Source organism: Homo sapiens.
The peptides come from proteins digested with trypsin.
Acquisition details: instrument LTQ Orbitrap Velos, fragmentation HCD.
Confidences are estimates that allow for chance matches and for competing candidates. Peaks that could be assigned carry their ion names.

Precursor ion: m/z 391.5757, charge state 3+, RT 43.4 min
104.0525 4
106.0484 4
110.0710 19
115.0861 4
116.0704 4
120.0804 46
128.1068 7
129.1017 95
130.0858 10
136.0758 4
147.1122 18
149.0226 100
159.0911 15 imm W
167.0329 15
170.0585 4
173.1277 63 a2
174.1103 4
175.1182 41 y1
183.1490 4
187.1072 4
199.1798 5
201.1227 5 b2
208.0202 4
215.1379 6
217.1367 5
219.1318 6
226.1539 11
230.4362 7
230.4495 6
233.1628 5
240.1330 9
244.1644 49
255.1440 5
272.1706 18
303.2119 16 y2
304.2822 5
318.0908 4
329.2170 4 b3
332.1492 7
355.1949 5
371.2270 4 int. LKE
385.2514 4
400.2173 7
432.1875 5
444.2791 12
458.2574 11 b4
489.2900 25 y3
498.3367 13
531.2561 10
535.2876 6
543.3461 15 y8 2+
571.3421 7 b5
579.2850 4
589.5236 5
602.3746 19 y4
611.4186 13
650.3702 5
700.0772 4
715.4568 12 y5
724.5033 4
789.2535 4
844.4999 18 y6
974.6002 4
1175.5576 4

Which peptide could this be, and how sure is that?
1. SLKEILWKR, 99%

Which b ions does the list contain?
b2, b3, b4 and b5.

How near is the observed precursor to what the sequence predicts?
The m/z calculates to 391.5765, so the error is -2.1 ppm.

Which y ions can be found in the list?
y1, y2, y3, y4, y5, y6 and y8.